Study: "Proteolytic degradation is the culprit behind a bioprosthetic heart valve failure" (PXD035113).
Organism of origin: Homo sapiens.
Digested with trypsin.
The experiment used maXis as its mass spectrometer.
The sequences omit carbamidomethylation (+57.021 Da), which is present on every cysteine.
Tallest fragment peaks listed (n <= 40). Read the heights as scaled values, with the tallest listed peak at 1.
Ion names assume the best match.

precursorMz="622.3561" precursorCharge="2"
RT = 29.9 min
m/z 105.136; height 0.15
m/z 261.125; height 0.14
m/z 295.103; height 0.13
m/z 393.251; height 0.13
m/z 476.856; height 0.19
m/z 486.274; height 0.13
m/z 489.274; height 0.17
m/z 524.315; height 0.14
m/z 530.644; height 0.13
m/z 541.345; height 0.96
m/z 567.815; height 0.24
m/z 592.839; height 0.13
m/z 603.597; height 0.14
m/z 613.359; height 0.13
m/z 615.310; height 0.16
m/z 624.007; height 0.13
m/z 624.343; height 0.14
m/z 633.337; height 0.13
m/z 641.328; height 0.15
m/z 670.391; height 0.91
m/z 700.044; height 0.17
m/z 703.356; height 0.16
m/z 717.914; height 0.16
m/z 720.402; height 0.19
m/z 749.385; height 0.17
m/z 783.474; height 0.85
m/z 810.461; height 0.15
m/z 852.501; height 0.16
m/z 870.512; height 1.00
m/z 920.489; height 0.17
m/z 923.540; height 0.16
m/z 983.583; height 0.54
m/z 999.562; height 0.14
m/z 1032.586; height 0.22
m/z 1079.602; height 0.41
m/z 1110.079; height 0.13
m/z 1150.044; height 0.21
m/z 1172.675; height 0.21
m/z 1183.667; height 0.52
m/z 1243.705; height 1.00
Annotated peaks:
ion	m/z
y5	541.35
y6 +E	670.39
y7 +I	783.47
y8 +S	870.51
y9 +L	983.58
b2 +YP	261.13
b6	703.36
y5-NH3	524.32
y8-H2O	852.50
precursor-H2O++	613.36
precursor	1243.71
Ranking:
1. YPLSIEPIGVR	confident
Mods: none; Chemical formula: C58H94N14O16; Precursor error: +0.3 ppm; Intensity explained: 53%; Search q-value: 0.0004; Cleavage: one end was not made by the enzyme